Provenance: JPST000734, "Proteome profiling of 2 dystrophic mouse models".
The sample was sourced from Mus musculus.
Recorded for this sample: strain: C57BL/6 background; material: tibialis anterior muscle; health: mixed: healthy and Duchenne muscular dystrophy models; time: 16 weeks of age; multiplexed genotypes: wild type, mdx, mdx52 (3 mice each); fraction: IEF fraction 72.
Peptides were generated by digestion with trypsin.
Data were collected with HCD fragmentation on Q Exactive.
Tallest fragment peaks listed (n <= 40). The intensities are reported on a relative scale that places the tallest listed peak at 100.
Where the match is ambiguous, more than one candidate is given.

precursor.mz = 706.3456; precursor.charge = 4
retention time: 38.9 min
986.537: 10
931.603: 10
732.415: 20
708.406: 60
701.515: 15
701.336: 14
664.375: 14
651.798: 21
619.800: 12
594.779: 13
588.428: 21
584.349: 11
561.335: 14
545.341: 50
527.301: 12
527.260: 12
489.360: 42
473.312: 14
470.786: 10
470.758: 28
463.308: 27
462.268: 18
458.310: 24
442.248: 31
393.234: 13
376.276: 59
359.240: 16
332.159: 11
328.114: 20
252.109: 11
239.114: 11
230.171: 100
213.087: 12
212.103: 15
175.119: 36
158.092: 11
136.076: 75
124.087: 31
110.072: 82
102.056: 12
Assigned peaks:
175.119 → y1
359.240 → y3
458.310 → y4
545.341 → y5
708.406 → y6
527.260 → b2
594.779 → b7^2
651.798 → b8^2
701.336 → b9^2
158.092 → y1-17
213.087 → int. PD
252.109 → int. HN
328.114 → int. PDD
102.056 → E immonium
110.072 → H immonium
136.076 → Y immonium
230.171 → intact tag
Best hit: (tmt)-C(cam)HYM(ox)TIHNVTPDDEGVYSVIAR (good)
Mass error: +5.9 ppm
Intensity explained: 56%
Cleavages seen: 9 of 21
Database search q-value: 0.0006
Source protein: Titin (Ttn, A2ASS6)
Position in protein: 9775-9796
Taxon: Mus musculus
Order taken from the database: C1-H2, Y3-H7, T10-V16, I20-A21